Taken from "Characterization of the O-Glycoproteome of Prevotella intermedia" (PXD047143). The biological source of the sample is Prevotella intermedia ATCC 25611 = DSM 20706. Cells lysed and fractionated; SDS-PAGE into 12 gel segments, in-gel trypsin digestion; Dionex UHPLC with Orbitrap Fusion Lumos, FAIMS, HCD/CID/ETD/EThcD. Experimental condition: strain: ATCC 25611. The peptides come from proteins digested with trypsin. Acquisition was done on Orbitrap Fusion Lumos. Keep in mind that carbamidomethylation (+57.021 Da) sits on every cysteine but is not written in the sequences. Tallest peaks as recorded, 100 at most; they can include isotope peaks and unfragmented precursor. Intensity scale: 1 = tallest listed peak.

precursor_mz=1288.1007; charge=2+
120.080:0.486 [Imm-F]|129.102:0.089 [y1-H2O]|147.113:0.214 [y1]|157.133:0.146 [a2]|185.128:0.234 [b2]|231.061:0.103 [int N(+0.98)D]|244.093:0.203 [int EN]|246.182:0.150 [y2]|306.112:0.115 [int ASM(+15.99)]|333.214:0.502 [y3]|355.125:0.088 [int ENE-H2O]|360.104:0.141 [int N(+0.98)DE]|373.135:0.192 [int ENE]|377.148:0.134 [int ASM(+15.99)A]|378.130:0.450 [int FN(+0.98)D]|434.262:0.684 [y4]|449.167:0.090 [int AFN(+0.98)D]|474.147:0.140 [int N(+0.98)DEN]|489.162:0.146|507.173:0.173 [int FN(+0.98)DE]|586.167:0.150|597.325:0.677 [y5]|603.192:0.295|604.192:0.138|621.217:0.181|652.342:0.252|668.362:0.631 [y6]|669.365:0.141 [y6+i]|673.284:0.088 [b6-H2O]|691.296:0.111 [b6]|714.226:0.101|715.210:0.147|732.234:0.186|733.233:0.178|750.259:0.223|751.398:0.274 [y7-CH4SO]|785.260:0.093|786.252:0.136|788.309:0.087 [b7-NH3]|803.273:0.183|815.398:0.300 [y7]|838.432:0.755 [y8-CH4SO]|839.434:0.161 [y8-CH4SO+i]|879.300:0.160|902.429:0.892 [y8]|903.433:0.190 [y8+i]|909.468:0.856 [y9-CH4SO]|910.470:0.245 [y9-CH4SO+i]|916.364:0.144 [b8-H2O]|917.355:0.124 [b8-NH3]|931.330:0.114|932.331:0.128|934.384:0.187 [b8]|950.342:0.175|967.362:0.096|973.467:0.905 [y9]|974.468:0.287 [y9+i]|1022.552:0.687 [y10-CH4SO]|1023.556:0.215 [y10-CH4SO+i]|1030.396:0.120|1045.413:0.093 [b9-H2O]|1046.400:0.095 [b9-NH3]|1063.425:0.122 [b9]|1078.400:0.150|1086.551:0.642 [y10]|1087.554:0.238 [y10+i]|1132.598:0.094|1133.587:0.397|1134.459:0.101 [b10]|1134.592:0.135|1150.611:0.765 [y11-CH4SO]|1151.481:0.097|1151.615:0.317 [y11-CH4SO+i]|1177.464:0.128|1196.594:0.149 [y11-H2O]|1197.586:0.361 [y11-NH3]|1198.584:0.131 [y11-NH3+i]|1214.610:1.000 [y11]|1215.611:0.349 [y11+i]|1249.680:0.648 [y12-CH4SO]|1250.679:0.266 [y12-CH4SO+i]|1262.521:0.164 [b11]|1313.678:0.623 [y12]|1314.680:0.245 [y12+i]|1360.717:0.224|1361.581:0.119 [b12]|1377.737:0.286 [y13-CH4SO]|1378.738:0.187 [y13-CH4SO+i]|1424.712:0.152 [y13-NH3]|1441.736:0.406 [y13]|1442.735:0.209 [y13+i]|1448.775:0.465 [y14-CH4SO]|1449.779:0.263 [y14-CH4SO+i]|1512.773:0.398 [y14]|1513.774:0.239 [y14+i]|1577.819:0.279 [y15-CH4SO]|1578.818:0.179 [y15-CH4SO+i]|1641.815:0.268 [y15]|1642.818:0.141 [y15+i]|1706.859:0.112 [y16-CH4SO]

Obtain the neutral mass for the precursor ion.
Mass (neutral) 2574.187 Da, computed as (m/z − 1.00728) × 2.

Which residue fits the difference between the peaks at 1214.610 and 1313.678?
Between the peaks lies a gap of 99.068, matching valine (V), for which the residue mass is 99.068.

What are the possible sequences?
LAFN(+0.98)DENEEAQVQLASM(+15.99)AYTSVK
Conf.: 0.90
Alternative assignments: nothing close